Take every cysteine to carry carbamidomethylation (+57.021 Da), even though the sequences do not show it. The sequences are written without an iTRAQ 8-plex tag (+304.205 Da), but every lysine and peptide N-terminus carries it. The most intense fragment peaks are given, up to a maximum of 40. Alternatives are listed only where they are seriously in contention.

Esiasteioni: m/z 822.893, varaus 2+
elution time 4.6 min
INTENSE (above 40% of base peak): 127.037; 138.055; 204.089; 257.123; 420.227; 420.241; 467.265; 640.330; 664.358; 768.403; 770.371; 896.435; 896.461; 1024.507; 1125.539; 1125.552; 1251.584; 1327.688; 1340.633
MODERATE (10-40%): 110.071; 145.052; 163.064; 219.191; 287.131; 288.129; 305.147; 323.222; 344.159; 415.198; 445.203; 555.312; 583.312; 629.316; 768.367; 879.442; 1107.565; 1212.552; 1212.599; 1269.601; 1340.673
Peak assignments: 305.147 is y_3 | 420.241 is b_1 | 583.312 is b_2 | 640.330 is b_3 | 896.435 is b_5 | 1024.507 is b_6 | 1125.552 is b_7 | 1212.599 is b_8 | 1269.601 is b_9 | 1340.633 is b_10 | 287.131 is y_3-H2O | 415.198 is y_5-H2O | 1251.584 is b_9-H2O | 555.312 is a_2 | 257.123 is internal GAQ | 344.159 is internal SGAQ | 445.203 is internal QQTS
Rank 1: DYGQQQTSGAQAS
Estimated probability: 0.99
Alternative assignments: none found
Chemical formula: C60[13C]7H105N20[15N]O27
Explained intensity: 45%
Bond coverage: 9 of 12
Protein's organism: Arachis hypogaea
Measured neutral mass: 1643.771 Da
Stretches of unproven order: Q11-S13

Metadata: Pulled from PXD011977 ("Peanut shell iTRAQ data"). The analysed material came from Arachis hypogaea. Sample conditions: run type: fraction series; material: shell; extract: high-pH reversed-phase peptide fraction; itraq channels: mixed treatment conditions. Digestion enzyme: trypsin. Measured on TripleTOF 5600.